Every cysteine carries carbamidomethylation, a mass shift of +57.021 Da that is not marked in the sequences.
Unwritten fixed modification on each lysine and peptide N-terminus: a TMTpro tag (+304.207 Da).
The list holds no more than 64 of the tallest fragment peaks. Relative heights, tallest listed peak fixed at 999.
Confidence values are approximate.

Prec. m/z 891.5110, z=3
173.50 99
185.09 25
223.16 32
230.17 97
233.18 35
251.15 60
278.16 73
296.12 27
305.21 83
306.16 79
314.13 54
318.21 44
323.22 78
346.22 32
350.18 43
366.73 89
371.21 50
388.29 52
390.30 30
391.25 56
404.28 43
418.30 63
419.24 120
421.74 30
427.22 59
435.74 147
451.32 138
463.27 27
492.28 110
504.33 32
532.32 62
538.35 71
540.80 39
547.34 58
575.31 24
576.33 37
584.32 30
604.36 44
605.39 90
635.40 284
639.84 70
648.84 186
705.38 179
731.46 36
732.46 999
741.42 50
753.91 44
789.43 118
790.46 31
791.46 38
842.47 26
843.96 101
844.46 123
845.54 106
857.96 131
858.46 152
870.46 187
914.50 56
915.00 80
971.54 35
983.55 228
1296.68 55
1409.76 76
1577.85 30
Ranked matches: {"LEGHELPSELPAHLLPPSK": "99%"}
Monoisotopic mass: 2671.5194 Da; Mass error: -3.1 ppm; Matched intensity: 79%; Cleavages seen: 18 of 18; Protein's organism: Rattus norvegicus
Explained peaks:
173.50 99 ?
185.09 25 int. PS
223.16 32 int. HL-CO
230.17 97 ?
233.18 35 ?
251.15 60 int. HL
278.16 73 ?
296.12 27 int. PSE-H2O
305.21 83 intact tag
306.16 79 int. PAH
314.13 54 int. PSE
318.21 44 y(3)++
323.22 78 ?
346.22 32 ?
350.18 43 ?
366.73 89 y(4)++
371.21 50 b(4)++
388.29 52 ?
390.30 30 a(1)
391.25 56 ?
404.28 43 ?
418.30 63 b(1)
419.24 120 int. LPAH
421.74 30 ?
427.22 59 int. ELPS
435.74 147 b(5)++
451.32 138 y(1)
463.27 27 ?
492.28 110 b(6)++
504.33 32 ?
532.32 62 int. PAHLL
538.35 71 y(2)
540.80 39 b(7)++
547.34 58 b(2)
575.31 24 b(8)-H2O++
576.33 37 ?
584.32 30 b(8)++
604.36 44 b(3)
605.39 90 ?
635.40 284 y(3)
639.84 70 b(9)-H2O++
648.84 186 b(9)++
705.38 179 b(10)++
731.46 36 ?
732.46 999 y(4)
741.42 50 b(4)
753.91 44 b(11)++
789.43 118 b(12)++
790.46 31 ?
791.46 38 ?
842.47 26 a(5)
843.96 101 ?
844.46 123 ?
845.54 106 y(5)
857.96 131 b(13)++
858.46 152 b(13)++ iso1
870.46 187 b(5)
914.50 56 b(14)++
915.00 80 b(14)++ iso1
971.54 35 ?
983.55 228 b(6)
1296.68 55 b(9)
1409.76 76 b(10)
1577.85 30 b(12)

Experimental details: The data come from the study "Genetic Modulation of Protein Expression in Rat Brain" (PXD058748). Source organism: Rattus norvegicus. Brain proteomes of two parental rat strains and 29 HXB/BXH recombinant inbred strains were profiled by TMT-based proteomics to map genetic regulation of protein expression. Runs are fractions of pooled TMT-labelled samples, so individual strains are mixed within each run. The sample: material: whole brain. Enzymatic digestion was performed using trypsin. Precursors were fragmented using HCD; instrument: Orbitrap Fusion.